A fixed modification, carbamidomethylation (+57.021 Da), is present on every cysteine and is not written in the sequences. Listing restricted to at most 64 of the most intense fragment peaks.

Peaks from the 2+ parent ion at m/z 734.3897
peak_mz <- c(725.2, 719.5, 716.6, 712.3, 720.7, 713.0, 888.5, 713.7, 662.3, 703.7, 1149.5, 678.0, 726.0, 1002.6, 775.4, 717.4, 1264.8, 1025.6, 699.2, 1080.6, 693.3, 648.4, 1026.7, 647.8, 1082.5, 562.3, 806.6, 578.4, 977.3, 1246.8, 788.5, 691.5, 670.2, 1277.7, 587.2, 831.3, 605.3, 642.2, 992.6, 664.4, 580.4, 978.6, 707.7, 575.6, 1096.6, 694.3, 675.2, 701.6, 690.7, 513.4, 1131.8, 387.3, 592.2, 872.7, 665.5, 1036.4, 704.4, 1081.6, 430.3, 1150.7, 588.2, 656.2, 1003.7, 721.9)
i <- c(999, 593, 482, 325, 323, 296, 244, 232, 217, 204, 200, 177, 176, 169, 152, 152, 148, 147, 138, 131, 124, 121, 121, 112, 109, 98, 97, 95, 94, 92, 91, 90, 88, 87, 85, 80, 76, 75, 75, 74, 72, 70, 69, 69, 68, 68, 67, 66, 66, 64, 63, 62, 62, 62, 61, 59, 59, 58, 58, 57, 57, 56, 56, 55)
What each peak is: 662.3 = y6, 775.4 = y7, 888.5 = y8, 1025.6 = y9, 513.4 = y9 2+, 1096.6 = y10, 605.3 = y11 2+, 670.2 = y12 2+, 580.4 = b5, 693.3 = b6, 806.6 = b7, 1149.5 = b10, 1264.8 = b11, 430.3 = y4-H2O, 562.3 = b5-H2O, 788.5 = b7-H2O, 1002.6 = b9-H2O, 1131.8 = b10-H2O, 992.6 = a9, 725.2 = precursor-H2O 2+, 694.3 = b6 isotope, 1003.7 = b9-H2O isotope, 1026.7 = y9 isotope, 1150.7 = b10 isotope
Interpretation: EELAHLITIEN(+0.98)GK
Est. probability: 0.98
Could also be: none found
Mods: deamidation on N11; Elemental formula: C64H106N16O23; Mass error: +2.2 ppm; Bond coverage: 9 of 12; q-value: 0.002; Protein match: Malonate-semialdehyde dehydrogenase (iolA, P42412); Protein positions: 84-96; Order not fixed by the main ion series: T8-E10, G12-K13

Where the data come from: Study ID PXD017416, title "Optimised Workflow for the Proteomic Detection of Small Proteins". The specimen is from Bacillus subtilis subsp. subtilis str. 168. Conditions of this sample: strain: 168 trp+; material: cells; extract: Lys-C digest; method: LTQ Orbitrap Elite, CID. Fragmentation type: CID. Fragments were measured at unit resolution, so match them within 0.5 m/z.